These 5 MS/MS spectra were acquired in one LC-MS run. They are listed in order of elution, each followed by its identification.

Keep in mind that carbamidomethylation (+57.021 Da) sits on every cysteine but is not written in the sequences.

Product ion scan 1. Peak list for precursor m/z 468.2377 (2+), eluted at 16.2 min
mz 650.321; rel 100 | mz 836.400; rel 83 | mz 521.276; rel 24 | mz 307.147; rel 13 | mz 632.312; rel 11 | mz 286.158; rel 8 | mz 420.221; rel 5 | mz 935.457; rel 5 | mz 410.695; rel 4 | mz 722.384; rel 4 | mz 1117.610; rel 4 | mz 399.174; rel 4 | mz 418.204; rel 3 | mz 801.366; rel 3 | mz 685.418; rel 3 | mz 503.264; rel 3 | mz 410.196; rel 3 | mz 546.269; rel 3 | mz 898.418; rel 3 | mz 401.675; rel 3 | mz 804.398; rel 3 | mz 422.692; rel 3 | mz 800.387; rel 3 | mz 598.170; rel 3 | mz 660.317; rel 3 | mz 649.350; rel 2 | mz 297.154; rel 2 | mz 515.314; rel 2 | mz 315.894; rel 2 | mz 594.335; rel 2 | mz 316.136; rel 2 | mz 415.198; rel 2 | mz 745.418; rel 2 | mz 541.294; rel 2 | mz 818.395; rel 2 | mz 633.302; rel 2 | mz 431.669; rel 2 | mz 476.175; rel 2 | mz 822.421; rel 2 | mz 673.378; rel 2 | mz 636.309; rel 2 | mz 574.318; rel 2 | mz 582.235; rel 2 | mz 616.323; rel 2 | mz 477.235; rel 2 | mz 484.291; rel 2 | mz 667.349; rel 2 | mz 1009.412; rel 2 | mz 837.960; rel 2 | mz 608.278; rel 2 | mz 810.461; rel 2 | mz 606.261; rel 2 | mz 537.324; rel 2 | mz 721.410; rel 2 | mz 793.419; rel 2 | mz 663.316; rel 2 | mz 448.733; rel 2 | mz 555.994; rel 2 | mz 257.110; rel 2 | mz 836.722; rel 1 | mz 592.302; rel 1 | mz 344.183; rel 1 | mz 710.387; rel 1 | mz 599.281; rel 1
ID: VWETLCK (firm)
Modifications: only the fixed ones
Mass error: +2.8 ppm
Bond coverage: 4 of 6
Measured neutral mass: 934.461 Da
Assigned peaks:
mz,ion
650.321,y5
836.400,y6
521.276,y4
307.147,y2
632.312,y5-H2O
286.158,b2
503.264,y4-H2O
410.196,y6-NH3^2
415.198,b3
818.395,y6-H2O
633.302,y5-NH3
344.183,internal-ETL

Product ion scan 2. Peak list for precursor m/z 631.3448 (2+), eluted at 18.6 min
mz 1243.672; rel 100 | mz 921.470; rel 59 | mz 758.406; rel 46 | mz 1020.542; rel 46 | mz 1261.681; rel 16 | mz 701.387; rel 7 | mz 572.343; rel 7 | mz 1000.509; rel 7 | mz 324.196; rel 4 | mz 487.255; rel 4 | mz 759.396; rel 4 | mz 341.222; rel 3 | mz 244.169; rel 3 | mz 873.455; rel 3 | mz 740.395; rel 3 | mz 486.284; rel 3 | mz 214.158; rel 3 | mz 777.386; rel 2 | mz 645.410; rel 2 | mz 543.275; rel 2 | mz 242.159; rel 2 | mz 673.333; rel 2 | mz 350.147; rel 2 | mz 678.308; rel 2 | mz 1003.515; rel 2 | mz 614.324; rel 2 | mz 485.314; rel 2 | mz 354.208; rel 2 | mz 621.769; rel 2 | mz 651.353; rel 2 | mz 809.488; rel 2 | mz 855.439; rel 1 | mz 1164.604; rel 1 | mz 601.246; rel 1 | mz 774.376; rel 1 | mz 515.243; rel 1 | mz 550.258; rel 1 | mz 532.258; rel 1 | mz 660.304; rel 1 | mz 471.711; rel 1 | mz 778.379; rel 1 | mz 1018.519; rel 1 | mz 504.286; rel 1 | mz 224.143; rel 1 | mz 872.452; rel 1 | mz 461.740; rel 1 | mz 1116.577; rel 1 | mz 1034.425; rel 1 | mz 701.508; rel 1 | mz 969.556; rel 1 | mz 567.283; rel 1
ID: QIVYGESLQPK (firm)
Modifications: none
Mass error: +2.9 ppm
Bond coverage: 7 of 10
Measured neutral mass: 1260.675 Da
Assigned peaks:
mz,ion
921.470,y8
758.406,y7
1020.542,y9
1261.681,parent
701.387,y6
572.343,y5
1000.509,b9-H2O
324.196,b3-NH3
487.255,b4-NH3
341.222,b3
244.169,y2
873.455,b8-NH3
740.395,y7-H2O
214.158,a2
777.386,b7
673.333,b6-NH3
1003.515,y9-NH3
485.314,y4
1018.519,b9
504.286,b4
224.143,b2-H2O
872.452,b8-H2O
1116.577,y10-NH3

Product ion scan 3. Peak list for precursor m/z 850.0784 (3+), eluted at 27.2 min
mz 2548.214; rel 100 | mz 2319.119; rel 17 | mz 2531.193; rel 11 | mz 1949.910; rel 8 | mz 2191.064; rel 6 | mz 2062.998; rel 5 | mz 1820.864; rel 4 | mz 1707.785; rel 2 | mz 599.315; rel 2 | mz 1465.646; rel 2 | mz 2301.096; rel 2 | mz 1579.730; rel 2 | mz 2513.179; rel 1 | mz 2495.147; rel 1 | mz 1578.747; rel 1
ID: TQQQLELEIENM(ox)GGHLNAYTSR (good)
Modifications: oxidation on M12
Mass error: +4.3 ppm
Bond coverage: 8 of 21
Measured neutral mass: 2547.213 Da
Assigned peaks:
mz,ion
2548.214,parent
2319.119,y20
1949.910,y17
2191.064,y19
2062.998,y18
1820.864,y16
1707.785,y15
599.315,b5
1465.646,y13
2301.096,y20-H2O
1578.747,y14

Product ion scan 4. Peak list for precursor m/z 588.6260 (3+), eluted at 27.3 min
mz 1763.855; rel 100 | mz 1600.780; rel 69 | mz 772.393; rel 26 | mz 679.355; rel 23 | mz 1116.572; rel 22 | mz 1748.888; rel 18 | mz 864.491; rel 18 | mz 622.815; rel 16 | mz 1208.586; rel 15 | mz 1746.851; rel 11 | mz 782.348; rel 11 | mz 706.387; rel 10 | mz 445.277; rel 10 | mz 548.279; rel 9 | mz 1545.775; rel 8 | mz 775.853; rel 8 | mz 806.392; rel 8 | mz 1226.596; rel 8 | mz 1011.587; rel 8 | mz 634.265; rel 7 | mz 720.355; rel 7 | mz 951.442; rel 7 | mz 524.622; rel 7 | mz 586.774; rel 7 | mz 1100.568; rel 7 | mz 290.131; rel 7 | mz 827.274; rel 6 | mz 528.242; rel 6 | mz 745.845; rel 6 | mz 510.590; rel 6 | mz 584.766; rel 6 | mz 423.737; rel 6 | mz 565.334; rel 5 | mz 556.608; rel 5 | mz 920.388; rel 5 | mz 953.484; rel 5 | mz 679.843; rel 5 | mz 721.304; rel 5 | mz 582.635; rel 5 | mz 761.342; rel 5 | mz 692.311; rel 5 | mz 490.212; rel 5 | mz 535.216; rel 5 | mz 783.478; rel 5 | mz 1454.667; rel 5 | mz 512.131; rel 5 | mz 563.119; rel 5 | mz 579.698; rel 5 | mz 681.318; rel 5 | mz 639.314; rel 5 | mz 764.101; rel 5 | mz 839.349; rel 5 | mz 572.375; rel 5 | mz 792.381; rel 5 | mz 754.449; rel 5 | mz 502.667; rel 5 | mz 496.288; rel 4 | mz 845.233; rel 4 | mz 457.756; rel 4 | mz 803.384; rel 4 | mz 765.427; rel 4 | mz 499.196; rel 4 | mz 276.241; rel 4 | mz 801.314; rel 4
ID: YGWLQHDGTNFGLQK (good)
Modifications: none
Mass error: +7.6 ppm
Bond coverage: 6 of 14
Measured neutral mass: 1762.856 Da
Assigned peaks:
mz,ion
1763.855,parent
1600.780,y14
772.393,y13^2
679.355,y12^2
622.815,y11^2
706.387,y6
445.277,y4
1226.596,y11-H2O
792.381,y14-NH3^2

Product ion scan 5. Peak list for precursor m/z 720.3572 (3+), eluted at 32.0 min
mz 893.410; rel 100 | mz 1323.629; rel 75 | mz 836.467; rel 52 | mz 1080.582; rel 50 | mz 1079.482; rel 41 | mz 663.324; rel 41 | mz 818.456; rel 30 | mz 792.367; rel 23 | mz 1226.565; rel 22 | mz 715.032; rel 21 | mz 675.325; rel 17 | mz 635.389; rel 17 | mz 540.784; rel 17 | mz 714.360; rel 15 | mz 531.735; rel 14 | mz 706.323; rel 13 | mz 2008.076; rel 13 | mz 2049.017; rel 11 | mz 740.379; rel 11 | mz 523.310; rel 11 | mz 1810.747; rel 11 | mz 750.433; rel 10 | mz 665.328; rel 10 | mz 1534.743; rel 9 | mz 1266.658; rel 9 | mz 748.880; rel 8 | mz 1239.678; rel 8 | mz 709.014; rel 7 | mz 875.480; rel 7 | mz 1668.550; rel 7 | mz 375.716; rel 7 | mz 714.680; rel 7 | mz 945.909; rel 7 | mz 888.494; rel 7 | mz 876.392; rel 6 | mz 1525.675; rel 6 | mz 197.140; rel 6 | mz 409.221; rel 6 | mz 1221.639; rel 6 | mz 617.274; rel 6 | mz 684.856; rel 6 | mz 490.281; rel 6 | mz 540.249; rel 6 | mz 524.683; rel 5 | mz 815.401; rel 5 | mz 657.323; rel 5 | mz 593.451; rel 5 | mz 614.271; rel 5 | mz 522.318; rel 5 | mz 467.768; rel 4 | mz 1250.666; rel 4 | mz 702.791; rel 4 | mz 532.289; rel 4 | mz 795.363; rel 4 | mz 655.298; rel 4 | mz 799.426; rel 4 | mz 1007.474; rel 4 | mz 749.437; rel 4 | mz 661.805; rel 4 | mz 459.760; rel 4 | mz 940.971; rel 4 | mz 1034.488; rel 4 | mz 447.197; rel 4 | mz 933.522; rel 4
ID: TAHVLLNSPFWTECQLDK (firm)
Modifications: only the fixed ones
Mass error: -0.9 ppm
Bond coverage: 9 of 17
Measured neutral mass: 2158.050 Da
Assigned peaks:
mz,ion
893.410,y7
1323.629,y10
836.467,b8
1080.582,b10
1079.482,y8
663.324,y5
818.456,b8-H2O
792.367,y6
1226.565,y9
635.389,b6
714.360,parent-H2O^3
531.735,y8-NH3^2
740.379,b13-NH3^2
1266.658,b11
748.880,b13^2
714.680,parent-NH3^3
876.392,y7-NH3
409.221,b4
540.249,y8^2
532.289,b10-NH3^2
749.437,b7
940.971,b16-NH3^2
447.197,y7^2
933.522,b9

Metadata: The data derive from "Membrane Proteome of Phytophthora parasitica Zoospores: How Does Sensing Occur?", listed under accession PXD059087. Organism: Phytophthora nicotianae. The study asks which membrane proteins of Phytophthora parasitica zoospores could mediate environmental sensing, and whether they are polarized between flagella and cell body. Flagella and cell bodies were separated by vortexing, enriched for membrane proteins, gel-fractionated into bands and analysed by label-free LC-MS/MS in four biological replicates per fraction. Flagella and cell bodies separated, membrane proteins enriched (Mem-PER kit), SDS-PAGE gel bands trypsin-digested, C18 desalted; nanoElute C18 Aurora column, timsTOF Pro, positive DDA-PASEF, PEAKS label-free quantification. Sample conditions: material: zoospore flagella membrane fraction; time: zoospore stage; medium: V8 liquid medium, then 2% water agar for 7 days, zoospores released in water; extract: membrane-enriched (Mem-PER), SDS-PAGE gel band in-gel tryptic digest. Protein cleavage by trypsin. The data come from timsTOF Pro.